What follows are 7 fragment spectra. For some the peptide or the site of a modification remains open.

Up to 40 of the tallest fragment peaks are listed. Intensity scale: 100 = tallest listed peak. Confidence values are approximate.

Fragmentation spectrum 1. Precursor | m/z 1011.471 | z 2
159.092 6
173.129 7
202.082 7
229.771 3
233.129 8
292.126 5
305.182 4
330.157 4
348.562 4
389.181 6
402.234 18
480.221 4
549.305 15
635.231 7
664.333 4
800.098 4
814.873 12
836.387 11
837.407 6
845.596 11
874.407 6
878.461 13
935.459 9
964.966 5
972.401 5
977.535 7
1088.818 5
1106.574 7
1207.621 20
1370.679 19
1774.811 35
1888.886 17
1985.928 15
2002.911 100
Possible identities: no peptide assigned

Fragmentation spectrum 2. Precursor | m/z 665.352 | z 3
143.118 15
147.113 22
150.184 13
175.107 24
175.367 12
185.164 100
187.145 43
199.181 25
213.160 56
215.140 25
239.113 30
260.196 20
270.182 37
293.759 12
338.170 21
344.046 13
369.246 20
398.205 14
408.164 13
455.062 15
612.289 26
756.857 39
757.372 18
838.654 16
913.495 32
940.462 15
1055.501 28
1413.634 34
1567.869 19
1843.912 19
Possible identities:
1. VIVGIVDSGVDIEH(+57.02)EDLK (confidence 10%)
2. VIVGIVDSGVDIEHED(+57.02)LK (confidence 10%)
3. VIVGIVDSGVDIEHE(+57.02)DLK (confidence 10%)
4. VIVGIVDSGVDIE(+57.02)HEDLK (confidence 10%)
5. other (confidence 60%)
Too few site-determining ions to place the modification firmly.
Peak labels (first sequence):
m/z 147.113: y(1)
m/z 185.164: a(2)
m/z 213.160: b(2)
m/z 260.196: y(2)
m/z 270.182: internal IVG
m/z 369.246: b(4)
m/z 756.857: y(13)^2
m/z 940.462: y(7)
m/z 1055.501: y(8)
m/z 1413.634: y(12)

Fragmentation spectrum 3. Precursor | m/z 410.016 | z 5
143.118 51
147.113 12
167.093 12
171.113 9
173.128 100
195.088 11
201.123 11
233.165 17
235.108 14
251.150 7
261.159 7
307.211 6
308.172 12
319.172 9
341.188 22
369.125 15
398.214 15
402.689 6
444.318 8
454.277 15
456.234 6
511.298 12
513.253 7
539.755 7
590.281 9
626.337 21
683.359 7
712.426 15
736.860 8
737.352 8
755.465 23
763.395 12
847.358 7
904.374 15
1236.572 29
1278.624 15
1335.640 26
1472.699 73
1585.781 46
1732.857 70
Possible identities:
1. SILFLH(+57.02)VTGEEHGLHGSR (confidence 45%)
2. SILFLHVTGEE(+57.02)HGLHGSR (confidence 10%)
3. SILFLHVTGE(+57.02)EHGLHGSR (confidence 10%)
4. other (confidence 35%)
Too few site-determining ions to place the modification firmly.
Peak labels (first sequence):
m/z 143.118: internal GL-CO
m/z 167.093: internal HG-CO
m/z 171.113: internal GL
m/z 173.128: a(2)
m/z 195.088: internal HG
m/z 201.123: b(2)
m/z 233.165: internal LF-CO
m/z 251.150: internal LH
m/z 261.159: internal LF
m/z 308.172: internal LH(+57.02)
m/z 319.172: y(3)
m/z 456.234: y(4)
m/z 539.755: y(10)^2
m/z 590.281: y(11)^2
m/z 626.337: y(6)
m/z 736.860: y(13)^2
m/z 763.395: y(7)
m/z 1278.624: y(12)
m/z 1472.699: y(13)
m/z 1585.781: y(14)
m/z 1732.857: y(15)

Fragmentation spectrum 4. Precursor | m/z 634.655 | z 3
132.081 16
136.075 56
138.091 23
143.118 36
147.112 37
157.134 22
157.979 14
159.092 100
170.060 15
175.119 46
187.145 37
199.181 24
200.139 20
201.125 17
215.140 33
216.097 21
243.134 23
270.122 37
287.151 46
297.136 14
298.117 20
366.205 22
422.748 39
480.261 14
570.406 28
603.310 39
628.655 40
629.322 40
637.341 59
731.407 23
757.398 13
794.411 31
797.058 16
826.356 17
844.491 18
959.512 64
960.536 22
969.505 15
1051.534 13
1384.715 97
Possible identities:
1. QWWQTNVDIKE(+57.02)LER (confidence 40%)
2. QWWQTNVDIKELE(+57.02)R (confidence 35%)
3. other (confidence 25%)
Too few site-determining ions to place the modification firmly.
Peak labels (first sequence):
m/z 159.092: immonium W
m/z 175.119: y(1)
m/z 215.140: internal LE-CO
m/z 216.097: internal TN
m/z 243.134: internal LE
m/z 287.151: a(2)
m/z 297.136: b(2)-H2O
m/z 298.117: b(2)-NH3
m/z 366.205: y(5)^2
m/z 422.748: y(6)^2
m/z 480.261: y(7)^2
m/z 603.310: y(4)
m/z 628.655: p-H2O^3
m/z 637.341: y(10)^2
m/z 731.407: y(5)
m/z 794.411: y(12)^2
m/z 826.356: b(6)-H2O
m/z 844.491: y(6)
m/z 959.512: y(7)
m/z 1384.715: y(11)-NH3

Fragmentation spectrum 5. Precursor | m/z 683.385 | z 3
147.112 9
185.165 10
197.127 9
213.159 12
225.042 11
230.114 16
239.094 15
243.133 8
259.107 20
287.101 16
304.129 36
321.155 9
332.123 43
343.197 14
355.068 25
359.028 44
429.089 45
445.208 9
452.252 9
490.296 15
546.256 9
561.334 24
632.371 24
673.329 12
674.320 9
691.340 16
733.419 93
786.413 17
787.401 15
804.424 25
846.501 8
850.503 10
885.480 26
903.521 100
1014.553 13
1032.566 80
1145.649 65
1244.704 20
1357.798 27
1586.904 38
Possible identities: no confident match

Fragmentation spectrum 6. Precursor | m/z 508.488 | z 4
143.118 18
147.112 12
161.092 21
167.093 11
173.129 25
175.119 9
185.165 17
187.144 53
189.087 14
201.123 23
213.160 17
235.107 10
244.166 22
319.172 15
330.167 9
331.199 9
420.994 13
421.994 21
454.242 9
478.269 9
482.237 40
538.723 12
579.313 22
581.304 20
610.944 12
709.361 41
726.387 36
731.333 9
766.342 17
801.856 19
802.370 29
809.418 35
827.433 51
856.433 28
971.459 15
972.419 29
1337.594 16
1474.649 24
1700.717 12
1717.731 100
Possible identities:
1. VTLDAGHGDH(+57.02)DFGAVYSGR (confidence 30%)
2. VTLDAGHGD(+57.02)HDFGAVYSGR (confidence 30%)
3. VTLDAGH(+57.02)GDHDFGAVYSGR (confidence 10%)
4. other (confidence 30%)
Too few site-determining ions to place the modification firmly.
Peak labels (first sequence):
m/z 173.129: a(2)
m/z 175.119: y(1)
m/z 201.123: b(2)
m/z 319.172: y(3)
m/z 330.167: internal TLD
m/z 482.237: y(4)
m/z 581.304: y(5)
m/z 610.944: y(17)^3
m/z 709.361: y(7)
m/z 766.342: y(14)^2
m/z 801.856: y(15)^2
m/z 856.433: y(8)
m/z 971.459: y(9)
m/z 1337.594: y(12)
m/z 1474.649: y(13)
m/z 1700.717: y(16)-NH3
m/z 1717.731: y(16)

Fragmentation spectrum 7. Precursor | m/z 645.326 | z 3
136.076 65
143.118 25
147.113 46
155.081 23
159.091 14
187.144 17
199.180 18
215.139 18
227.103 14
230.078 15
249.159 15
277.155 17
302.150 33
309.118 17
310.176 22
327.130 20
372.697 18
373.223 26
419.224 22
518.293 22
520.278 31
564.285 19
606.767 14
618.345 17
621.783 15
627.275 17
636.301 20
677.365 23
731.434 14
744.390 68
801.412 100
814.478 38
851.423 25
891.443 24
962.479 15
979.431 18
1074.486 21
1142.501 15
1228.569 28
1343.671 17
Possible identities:
1. GPFVYLVAGD(+57.02)NPEVNASK (confidence 35%)
2. other (confidence 65%)
Peak labels:
m/z 136.076: immonium Y
m/z 147.113: y(1)
m/z 155.081: b(2)
m/z 302.150: b(3)
m/z 372.697: y(7)^2
m/z 419.224: y(4)
m/z 518.293: y(5)
m/z 564.285: b(5)
m/z 677.365: b(6)
m/z 744.390: y(7)

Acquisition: Organism of origin: Flavobacterium johnsoniae. Protein cleavage by trypsin. Note that the instrument was Q Exactive Plus. Peaks come from MaxQuant's processed lists, in which most multiply charged fragments are given as 1+.